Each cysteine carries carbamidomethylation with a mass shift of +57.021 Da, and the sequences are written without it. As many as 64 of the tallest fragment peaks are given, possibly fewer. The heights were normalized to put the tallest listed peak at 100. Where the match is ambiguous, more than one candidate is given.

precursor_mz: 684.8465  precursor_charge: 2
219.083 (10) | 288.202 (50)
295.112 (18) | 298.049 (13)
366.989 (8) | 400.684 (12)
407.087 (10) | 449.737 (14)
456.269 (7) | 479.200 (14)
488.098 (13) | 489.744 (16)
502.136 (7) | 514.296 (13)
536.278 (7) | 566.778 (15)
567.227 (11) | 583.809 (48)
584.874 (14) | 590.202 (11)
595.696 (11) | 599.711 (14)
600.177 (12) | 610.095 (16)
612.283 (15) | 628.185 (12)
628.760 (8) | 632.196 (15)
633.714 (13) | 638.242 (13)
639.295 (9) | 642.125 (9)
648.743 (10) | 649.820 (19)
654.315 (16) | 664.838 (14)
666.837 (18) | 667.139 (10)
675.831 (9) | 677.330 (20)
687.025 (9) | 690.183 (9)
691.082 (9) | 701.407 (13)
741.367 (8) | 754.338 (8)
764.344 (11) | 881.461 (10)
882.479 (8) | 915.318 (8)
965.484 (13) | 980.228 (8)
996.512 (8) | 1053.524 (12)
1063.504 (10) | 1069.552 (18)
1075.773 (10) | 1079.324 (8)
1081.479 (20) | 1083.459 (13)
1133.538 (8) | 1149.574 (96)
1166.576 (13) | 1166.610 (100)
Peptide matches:
  AMPGNGGNRPELR - 90%
Modified residues: none
Precursor mass error: +4.1 ppm
Share of listed intensity explained: 37%
Backbone bonds with an ion: 4 of 12
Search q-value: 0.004
Measured neutral mass: 1367.678 Da
Order not shown by the fragments: A1-M2, G4-R9, P10-E11, L12-R13
Ion assignments:
- 1166.610: y11
- 1149.574: y11-NH3
- 288.202: y2
- 583.809: y11 2+
- 1081.479: b11
- 1069.552: y10
- 514.296: y4
- 567.227: b7-H2O
- 881.461: y8-NH3
- 675.831: precursor-H2O 2+

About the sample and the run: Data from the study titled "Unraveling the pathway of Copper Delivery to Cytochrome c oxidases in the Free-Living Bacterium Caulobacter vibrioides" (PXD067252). The analysed material came from Caulobacter vibrioides NA1000. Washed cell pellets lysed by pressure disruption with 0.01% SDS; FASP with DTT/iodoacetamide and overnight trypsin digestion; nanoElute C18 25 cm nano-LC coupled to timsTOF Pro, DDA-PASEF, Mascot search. Sample conditions: strain: NA1000; material: whole cells. The proteins had been digested by trypsin. Measurements were performed with timsTOF Pro as the instrument.